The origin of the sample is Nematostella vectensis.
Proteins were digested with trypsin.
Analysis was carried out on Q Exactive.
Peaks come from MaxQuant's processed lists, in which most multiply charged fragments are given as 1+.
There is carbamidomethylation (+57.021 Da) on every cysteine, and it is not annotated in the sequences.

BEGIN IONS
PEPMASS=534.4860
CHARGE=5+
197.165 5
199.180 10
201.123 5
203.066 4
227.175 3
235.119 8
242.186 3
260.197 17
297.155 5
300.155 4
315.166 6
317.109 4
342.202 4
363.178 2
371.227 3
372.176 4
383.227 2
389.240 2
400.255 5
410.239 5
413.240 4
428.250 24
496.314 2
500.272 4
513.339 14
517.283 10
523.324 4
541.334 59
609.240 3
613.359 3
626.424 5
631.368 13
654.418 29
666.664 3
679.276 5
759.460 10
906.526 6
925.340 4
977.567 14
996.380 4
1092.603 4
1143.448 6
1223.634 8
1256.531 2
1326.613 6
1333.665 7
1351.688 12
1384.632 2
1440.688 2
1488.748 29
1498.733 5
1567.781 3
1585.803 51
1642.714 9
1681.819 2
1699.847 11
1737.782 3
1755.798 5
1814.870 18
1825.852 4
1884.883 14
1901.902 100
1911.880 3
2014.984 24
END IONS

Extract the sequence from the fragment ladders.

For precursor m/z 534.4860 and charge 5+: neutral mass 2667.394 Da.

y ladder as read from the C-terminus, with water plus a proton (19.018) as the base:
y2 260.197: +241.179 = maybe K + L/I; order not shown
y3 389.240: +129.043 = E
y5 631.368: +242.128 = maybe E + L/I, or K + N; order not shown
y6 759.460: +128.092 = K
y7 906.526: +147.066 = F
y8 977.567: +71.041 = A
y10 1223.634: +246.067 = maybe D + M; order not shown
y11 1351.688: +128.054 = Q
y12 1488.748: +137.060 = H
y13 1585.803: +97.055 = P
y14 1699.847: +114.044 = N
y15 1814.870: +115.023 = D
y16 1901.902: +87.032 = S
y17 2014.984: +113.082 = L/I
How far from the last y ion to MH+? 653.42 = unidentified residues

b series, read from the N-terminus, beginning at a proton (1.007):
b 315.166: +314.159 = maybe K + W; order not shown
b 428.250: +113.084 = L/I
b 541.334: +113.084 = L/I
b 654.418: +113.084 = L/I

These singly charged ions give only part of the sequence: [314.159 Da]LLLLSDNPHQ[246.067 Da]AFK[242.128 Da]E[241.179 Da]. L is written for L/I.

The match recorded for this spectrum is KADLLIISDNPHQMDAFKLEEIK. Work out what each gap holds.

314.159 Da is KAD, whose residues add up to 314.159.
246.067 Da is MD, whose residues add up to 246.067.
242.128 Da is LE, whose residues add up to 242.127.
241.179 Da is IK, whose residues add up to 241.179.
Total: 2667.394 Da calculated, 2667.394 Da from the precursor.

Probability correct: 99%
Annotated peaks: 199.180 int LL-CO, 201.123 int IS, 203.066 int SD, 227.175 int LL, 235.119 int PH, 242.186 y2-H2O, 260.197 y2, 297.155 b3-H2O, 300.155 int ADL, 315.166 b3, 317.109 int SDN, 342.202 int DLL, 363.178 int PHQ, 371.227 y3-H2O, 372.176 int LEE, 389.240 y3, 400.255 a4, 410.239 b4-H2O, 413.240 int ADLL, 428.250 b4, 500.272 y4-H2O, 513.339 a5, 523.324 b5-H2O, 541.334 b5, 609.240 int PHQMD, 613.359 y5-H2O, 626.424 a6, 631.368 y5, 654.418 b6, 759.460 y6, 906.526 y7, 977.567 y8, 1223.634 y10, 1351.688 y11, 1488.748 y12, 1567.781 y13-H2O, 1585.803 y13, 1699.847 y14, 1814.870 y15, 1884.883 y16-NH3, 1901.902 y16, 2014.984 y17